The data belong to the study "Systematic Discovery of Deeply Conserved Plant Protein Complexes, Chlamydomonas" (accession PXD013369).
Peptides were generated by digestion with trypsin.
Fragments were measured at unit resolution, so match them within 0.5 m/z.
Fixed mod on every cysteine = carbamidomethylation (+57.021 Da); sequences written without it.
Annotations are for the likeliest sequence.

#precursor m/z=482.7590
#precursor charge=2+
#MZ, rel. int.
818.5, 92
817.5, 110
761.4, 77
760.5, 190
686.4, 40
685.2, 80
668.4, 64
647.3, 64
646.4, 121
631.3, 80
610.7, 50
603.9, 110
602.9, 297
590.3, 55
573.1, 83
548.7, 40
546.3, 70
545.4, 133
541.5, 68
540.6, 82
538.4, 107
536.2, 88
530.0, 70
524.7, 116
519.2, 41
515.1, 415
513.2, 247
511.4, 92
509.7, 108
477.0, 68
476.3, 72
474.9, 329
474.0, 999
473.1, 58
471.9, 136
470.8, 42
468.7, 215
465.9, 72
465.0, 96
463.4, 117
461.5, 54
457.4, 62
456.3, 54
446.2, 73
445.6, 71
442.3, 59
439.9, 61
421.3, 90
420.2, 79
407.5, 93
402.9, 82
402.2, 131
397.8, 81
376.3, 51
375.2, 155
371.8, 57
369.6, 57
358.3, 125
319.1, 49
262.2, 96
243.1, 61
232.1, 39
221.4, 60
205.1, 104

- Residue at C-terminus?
  Lysine (K)

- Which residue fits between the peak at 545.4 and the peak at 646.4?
  The gap equals 101.0 and corresponds to threonine (T), which has a residue mass of 101.0.

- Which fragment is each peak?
  262.2 y2, 375.2 y3, 545.4 y5, 646.4 y6, 760.5 y7, 817.5 y8, 205.1 b2, 319.1 b3, 420.2 b4, 590.3 b6, 456.3 y4-H2O, 402.2 b4-H2O, 474.0 p-H2O²⁺, 376.3 y3 M+1, 647.3 y6 M+1, 761.4 y7 M+1

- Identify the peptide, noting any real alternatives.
  * FGNTAVLDK (prob. 99%)

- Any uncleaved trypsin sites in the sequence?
  Missed cleavages: none.